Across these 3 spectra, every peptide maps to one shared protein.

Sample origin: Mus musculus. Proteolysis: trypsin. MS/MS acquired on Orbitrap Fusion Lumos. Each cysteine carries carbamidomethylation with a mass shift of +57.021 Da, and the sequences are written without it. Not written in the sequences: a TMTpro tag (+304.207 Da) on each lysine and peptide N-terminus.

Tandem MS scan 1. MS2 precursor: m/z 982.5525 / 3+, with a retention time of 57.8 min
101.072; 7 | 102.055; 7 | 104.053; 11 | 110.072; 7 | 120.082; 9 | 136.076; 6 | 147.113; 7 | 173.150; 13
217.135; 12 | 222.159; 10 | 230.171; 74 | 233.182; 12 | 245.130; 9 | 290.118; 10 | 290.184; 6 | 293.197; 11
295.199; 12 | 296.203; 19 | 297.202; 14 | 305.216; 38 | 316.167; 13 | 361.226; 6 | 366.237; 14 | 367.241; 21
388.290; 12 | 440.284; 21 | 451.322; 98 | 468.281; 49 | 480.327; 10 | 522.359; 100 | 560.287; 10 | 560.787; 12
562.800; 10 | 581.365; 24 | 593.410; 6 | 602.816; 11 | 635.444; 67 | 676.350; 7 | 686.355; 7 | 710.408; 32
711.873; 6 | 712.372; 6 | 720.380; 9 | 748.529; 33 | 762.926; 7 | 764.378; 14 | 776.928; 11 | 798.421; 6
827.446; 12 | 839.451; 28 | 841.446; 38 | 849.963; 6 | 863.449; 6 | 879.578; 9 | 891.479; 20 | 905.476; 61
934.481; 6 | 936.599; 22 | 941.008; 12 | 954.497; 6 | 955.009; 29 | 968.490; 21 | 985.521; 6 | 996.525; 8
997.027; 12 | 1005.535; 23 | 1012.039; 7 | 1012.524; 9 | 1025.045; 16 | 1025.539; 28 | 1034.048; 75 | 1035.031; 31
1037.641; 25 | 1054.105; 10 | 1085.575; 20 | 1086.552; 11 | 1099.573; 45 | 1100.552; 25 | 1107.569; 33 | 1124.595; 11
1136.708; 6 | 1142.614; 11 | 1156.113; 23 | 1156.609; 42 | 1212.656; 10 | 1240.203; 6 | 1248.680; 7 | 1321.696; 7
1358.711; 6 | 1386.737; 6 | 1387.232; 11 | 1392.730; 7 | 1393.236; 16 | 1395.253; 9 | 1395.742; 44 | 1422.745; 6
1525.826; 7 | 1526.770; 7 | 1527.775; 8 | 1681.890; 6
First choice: YLEEERPFAIEQVTGMLLAK (99%)
Peak identities: 451.322 y1 | 522.359 y2 | 635.444 y3 | 748.529 y4 | 879.578 y5 | 440.284 y5^2 | 936.599 y6 | 1037.641 y7 | 1136.708 y8 | 1054.105 y16^2 | 468.281 b1 | 581.365 b2 | 710.408 b3 | 839.451 b4 | 968.490 b5 | 1124.595 b6 | 562.800 b6^2 | 720.380 b9^2 | 776.928 b10^2 | 1681.890 b11 | 841.446 b11^2 | 905.476 b12^2 | 955.009 b13^2 | 1005.535 b14^2 | 1034.048 b15^2 | 1099.573 b16^2 | 1156.113 b17^2 | 1212.656 b18^2 | 1107.569 b6-NH3 | 602.816 b7-NH3^2 | 676.350 b8-NH3^2 | 711.873 b9-NH3^2 | 996.525 b14-H2O^2 | 997.027 b14-NH3^2 | 1025.045 b15-H2O^2 | 1025.539 b15-NH3^2 | 217.135 int PF-CO | 245.130 int PF | 290.118 int TGM | 316.167 int PFA | 686.355 int PFAIEQ | 101.072 imm. Q | 102.055 imm. E | 104.053 imm. M | 120.082 imm. F | 136.076 imm. Y | 305.216 intact tag | 712.372 b9-NH3^2 M+1 | 1156.609 b17^2 M+1

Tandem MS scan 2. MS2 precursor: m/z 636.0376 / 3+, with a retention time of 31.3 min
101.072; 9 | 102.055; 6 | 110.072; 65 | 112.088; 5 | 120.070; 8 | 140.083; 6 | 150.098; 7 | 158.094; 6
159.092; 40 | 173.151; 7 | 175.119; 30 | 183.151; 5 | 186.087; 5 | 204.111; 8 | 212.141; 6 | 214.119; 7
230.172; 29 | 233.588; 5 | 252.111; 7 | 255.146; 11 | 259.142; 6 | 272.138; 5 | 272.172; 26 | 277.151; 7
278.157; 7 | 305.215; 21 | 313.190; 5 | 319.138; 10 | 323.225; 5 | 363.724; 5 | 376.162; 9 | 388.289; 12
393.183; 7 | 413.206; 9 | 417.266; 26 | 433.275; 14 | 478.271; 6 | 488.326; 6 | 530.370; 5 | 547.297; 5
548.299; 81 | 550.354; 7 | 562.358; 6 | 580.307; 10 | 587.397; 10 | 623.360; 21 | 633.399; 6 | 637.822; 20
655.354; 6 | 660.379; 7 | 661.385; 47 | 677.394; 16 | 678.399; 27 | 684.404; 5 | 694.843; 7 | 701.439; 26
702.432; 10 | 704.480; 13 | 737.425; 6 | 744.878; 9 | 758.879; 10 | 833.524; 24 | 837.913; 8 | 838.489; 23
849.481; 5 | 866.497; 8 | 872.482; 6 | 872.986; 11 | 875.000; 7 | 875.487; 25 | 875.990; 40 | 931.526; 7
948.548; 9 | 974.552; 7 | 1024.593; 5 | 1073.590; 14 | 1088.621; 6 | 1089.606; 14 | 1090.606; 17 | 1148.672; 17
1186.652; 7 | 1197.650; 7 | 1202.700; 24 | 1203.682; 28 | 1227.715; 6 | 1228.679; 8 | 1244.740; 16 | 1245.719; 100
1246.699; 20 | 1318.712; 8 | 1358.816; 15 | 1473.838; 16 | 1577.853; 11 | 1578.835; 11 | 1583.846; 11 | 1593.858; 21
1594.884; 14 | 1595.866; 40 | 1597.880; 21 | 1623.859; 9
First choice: QDLPSLDEKPR (99%)
Peak identities: 175.119 y1 | 272.172 y2 | 704.480 y3 | 833.524 y4 | 417.266 y4^2 | 948.548 y5 | 1148.672 y7 | 1245.719 y8 | 623.360 y8^2 | 1358.816 y9 | 1473.838 y10 | 737.425 y10^2 | 433.275 b1 | 548.299 b2 | 661.385 b3 | 1073.590 b7 | 866.497 b10^2 | 158.094 y1-NH3 | 255.146 y2-NH3 | 931.526 y5-NH3 | 1227.715 y8-H2O | 1228.679 y8-NH3 | 633.399 a3 | 413.206 int DLPS | 974.552 int PSLDEK | 101.072 imm. Q | 102.055 imm. E | 112.088 imm. R-NH3 | 305.215 intact tag

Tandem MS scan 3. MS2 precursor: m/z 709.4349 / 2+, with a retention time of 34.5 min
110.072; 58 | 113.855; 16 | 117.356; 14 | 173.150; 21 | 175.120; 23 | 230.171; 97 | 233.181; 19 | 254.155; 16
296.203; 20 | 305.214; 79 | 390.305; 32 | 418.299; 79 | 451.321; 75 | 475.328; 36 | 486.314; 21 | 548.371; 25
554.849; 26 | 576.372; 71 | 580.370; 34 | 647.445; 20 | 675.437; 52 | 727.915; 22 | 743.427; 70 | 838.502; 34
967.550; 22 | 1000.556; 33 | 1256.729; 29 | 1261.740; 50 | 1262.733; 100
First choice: LGTVYEK (99%)
Peak identities: 451.321 y1 | 580.370 y2 | 743.427 y3 | 1000.556 y6 | 418.299 b1 | 475.328 b2 | 576.372 b3 | 675.437 b4 | 838.502 b5 | 967.550 b6 | 390.305 a1 | 548.371 a3 | 647.445 a4 | 305.214 intact tag

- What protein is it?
  Heat shock 70 kDa protein 4L (Hspa4l, P48722).

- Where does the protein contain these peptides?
  YLEEERPFAIEQVTGMLLAK (105-124), QDLPSLDEKPR (186-196), LGTVYEK (635-641).

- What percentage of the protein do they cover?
  5% of the sequence (38 out of 838 residues).